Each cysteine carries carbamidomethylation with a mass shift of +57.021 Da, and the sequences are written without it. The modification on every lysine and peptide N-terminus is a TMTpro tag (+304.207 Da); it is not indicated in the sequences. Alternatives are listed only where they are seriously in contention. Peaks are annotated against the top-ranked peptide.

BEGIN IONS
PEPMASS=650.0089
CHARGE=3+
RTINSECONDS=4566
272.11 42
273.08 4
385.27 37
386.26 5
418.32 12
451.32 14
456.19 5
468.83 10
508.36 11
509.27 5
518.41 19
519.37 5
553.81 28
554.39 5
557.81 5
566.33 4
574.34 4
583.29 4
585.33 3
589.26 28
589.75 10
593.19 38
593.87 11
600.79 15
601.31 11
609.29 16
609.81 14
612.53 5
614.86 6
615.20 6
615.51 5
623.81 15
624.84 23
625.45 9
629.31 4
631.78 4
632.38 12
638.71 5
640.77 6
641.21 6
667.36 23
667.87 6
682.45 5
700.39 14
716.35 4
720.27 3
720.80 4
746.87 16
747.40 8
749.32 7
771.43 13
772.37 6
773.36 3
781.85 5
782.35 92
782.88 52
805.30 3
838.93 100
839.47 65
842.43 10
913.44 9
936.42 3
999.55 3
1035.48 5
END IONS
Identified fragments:
* 272.11 = y2 +PR
* 385.27 = y3 +L
* 456.19 = y4 +A
* 585.33 = y5 +E
* 700.39 = y6 +D
* 771.43 = y7 +A
* 842.43 = y8 +A
* 913.44 = y9 +A
* 566.33 = b2 +TC
* 936.42 = b6
* 468.83 = b6++
* 1035.48 = b7 +V
* 518.41 = b7++
* 553.81 = b8++ +A
* 589.26 = b9++ +A
* 624.84 = b10++ +A
* 746.87 = b12++ +DE
* 782.35 = b13++ +A
* 838.93 = b14++ +L
* 772.37 = y7 iso1
First choice: TCLAEGVAAADEALPR
Confidence: 90%
Formula: C76[13C]7H139N21[15N]2O28S
Theoretical neutral mass: 1947.0056 Da
Precursor mass error: -0.4 ppm
Bonds covered: 10 of 15
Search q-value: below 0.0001
Protein's organism: Streptomyces formicae
Measured neutral mass: 1947.005 Da

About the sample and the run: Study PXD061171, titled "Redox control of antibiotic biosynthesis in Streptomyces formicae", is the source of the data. Taxonomy: Streptomyces formicae. Experimental condition: material: whole-cell biomass; medium: SFM agar; time: 5 days growth. Protease used: trypsin. Precursors were fragmented using CID; instrument: Orbitrap Eclipse. Fragment m/z values are accurate only to about 0.5.